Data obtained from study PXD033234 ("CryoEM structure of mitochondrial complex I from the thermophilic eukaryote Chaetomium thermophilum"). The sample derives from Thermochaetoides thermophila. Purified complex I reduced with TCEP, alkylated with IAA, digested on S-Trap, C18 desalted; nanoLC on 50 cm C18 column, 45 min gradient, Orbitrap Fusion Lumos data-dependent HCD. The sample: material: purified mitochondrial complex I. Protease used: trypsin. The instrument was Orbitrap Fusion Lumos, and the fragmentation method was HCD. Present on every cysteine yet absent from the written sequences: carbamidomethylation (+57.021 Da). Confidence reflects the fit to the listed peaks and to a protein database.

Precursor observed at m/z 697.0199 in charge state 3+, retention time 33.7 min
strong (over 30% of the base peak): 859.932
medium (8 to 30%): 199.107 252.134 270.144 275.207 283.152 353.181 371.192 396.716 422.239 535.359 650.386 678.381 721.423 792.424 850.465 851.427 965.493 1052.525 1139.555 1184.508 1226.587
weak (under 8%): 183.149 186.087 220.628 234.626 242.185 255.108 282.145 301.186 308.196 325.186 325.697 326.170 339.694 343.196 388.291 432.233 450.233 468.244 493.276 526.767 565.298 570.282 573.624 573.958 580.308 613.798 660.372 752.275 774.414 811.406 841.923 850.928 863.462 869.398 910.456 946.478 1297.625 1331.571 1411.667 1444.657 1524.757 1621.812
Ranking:
#1 TPATPPINASSSDEADFIKK: 0.70
#2 PTATPPINASSSDEADFIKK: 0.30
The peaks leave doubt about the order of one residue pair.
Observed mass: 2088.038 Da
What each peak is, assuming the first:
m/z 859.93: y16++
m/z 1139.56: y10
m/z 371.19: b4
m/z 678.38: b7
m/z 1226.59: y11
m/z 270.14: b3
m/z 1052.53: y9
m/z 199.11: b2
m/z 965.49: y8
m/z 275.21: y2
m/z 792.42: b8
m/z 353.18: b4-H2O
m/z 252.13: b3-H2O
m/z 850.47: y7
m/z 721.42: y6
m/z 535.36: y4
m/z 422.24: internal PPIN
m/z 851.43: y16-NH3++
m/z 650.39: y5
m/z 850.93: y16-H2O++
m/z 493.28: internal PPINA
m/z 308.20: internal PPI
m/z 910.46: y17++
m/z 468.24: b5
m/z 1297.63: y12
m/z 1411.67: y13
m/z 811.41: y15++
m/z 450.23: b5-H2O
m/z 613.80: y11++
m/z 863.46: b9
m/z 565.30: b6
m/z 570.28: y10++
m/z 388.29: y3
m/z 1621.81: y15
m/z 526.77: y9++
m/z 343.20: a4
m/z 325.19: internal PIN
m/z 186.09: internal NA
m/z 242.19: internal IK
m/z 660.37: b7-H2O
m/z 325.70: y5++
m/z 774.41: b8-H2O
m/z 580.31: internal PPINAS
m/z 1524.76: y14